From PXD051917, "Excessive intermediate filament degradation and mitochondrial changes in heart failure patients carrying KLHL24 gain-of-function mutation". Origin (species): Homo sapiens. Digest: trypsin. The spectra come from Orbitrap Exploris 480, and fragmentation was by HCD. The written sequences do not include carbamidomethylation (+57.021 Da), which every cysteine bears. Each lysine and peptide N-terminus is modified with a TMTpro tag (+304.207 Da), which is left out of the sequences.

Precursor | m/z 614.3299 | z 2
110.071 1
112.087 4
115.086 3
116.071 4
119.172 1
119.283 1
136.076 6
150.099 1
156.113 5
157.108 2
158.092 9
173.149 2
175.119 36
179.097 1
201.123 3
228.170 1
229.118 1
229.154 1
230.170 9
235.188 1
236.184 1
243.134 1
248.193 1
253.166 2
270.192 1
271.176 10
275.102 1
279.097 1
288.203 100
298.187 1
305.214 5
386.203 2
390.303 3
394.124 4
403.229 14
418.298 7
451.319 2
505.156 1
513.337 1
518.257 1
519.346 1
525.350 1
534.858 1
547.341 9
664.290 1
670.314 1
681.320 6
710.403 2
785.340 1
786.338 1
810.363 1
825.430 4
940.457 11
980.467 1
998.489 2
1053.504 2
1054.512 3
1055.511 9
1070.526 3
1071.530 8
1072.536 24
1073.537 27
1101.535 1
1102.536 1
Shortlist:
  LEYDDLR - near certain
Elemental formula: C48[13C]7H87N11[15N]2O18
Calculated monoisotopic mass: 1226.6468 Da
Precursor mass error: -1.2 ppm
Matched intensity: 65%
Cleavages seen: 6 of 6
Neutral mass: 1226.645 Da
Order taken from the database: none
Peak identities:
m/z 288.203: y2
m/z 175.119: y1
m/z 403.229: y3
m/z 940.457: b5
m/z 271.176: y2-NH3
m/z 547.341: b2
m/z 158.092: y1-NH3
m/z 418.298: b1
m/z 681.320: y5
m/z 136.076: imm Y
m/z 305.214: cleaved tag
m/z 825.430: b4
m/z 394.124: internal-YDD
m/z 112.087: imm R-NH3
m/z 390.303: a1
m/z 201.123: internal-DL-CO
m/z 386.203: y3-NH3
m/z 710.403: b3
m/z 157.108: y1-H2O
m/z 229.118: internal-DL
m/z 810.363: y6
m/z 279.097: internal-YD
m/z 270.192: y2-H2O
m/z 519.346: a2
m/z 518.257: y4
m/z 664.290: y5-NH3